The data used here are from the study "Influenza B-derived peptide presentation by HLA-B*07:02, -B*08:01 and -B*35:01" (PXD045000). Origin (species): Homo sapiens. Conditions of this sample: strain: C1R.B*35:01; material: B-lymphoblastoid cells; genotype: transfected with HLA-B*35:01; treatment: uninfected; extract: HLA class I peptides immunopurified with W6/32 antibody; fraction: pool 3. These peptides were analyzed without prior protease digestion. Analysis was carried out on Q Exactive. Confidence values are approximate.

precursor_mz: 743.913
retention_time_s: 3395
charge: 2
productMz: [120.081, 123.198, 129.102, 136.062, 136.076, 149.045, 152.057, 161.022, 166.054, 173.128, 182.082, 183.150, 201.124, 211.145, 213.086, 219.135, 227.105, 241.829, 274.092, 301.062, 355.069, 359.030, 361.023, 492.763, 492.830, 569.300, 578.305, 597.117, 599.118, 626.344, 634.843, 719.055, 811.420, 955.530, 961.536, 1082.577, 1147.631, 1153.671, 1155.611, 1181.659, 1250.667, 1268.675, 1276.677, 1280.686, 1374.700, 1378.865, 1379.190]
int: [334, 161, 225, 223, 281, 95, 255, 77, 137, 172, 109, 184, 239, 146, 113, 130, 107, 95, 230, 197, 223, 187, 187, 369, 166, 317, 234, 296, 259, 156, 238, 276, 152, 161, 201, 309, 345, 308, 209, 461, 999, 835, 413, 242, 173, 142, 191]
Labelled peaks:
y2+	219.135
y9+	961.536
y11+	1147.631
y12+	1276.677
b2+	211.145
b7+	811.420
b10+	1082.577
b11+	1181.659
b12+	1268.675
b12++	634.843
y2-H2O+	201.124
b12-H2O+	1250.667
b12-NH3++	626.344
a2+	183.150
internal-PE	227.105
Likeliest peptide: LPESVERLTGVSIS, 0.99
Mods: none; Explained intensity: 43%; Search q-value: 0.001; Taxon: Homo sapiens; Order not shown by the fragments: L1-P2, S4-V5, E6-R7, L8-G10, I13-S14